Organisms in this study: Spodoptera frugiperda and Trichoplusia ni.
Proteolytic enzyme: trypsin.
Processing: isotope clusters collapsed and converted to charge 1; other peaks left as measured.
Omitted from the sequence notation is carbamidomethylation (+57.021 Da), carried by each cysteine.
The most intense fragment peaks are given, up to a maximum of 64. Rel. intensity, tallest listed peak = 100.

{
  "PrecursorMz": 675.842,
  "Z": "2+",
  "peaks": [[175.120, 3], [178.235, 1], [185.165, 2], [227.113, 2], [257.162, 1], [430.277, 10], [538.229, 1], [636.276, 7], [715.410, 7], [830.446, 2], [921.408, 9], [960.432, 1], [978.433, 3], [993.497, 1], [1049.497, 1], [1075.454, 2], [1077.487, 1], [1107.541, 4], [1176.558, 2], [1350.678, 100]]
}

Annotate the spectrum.
175.12,y1
227.11,b2-NH3
257.16,y2-NH3
430.28,y4
636.28,b5
715.41,y7
830.45,y8
921.41,b8
960.43,b9-H2O
978.43,b9
993.50,y9
1049.50,a10
1077.49,b10
1107.54,y10
1176.56,b11
1350.68,parent

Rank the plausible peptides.
#1 SRNYDLGN[Deamidated]GVVR - 0.98

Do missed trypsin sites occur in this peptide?
Missed after R2; count 1.

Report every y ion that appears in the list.
y1, y4, y7, y8, y9 and y10.

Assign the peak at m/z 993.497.
m/z 993.497 is assigned as y9, that is, the last 9 residues (YDLGNGVVR), charge 1+.

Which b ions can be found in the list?
b5, b8, b9, b10 and b11.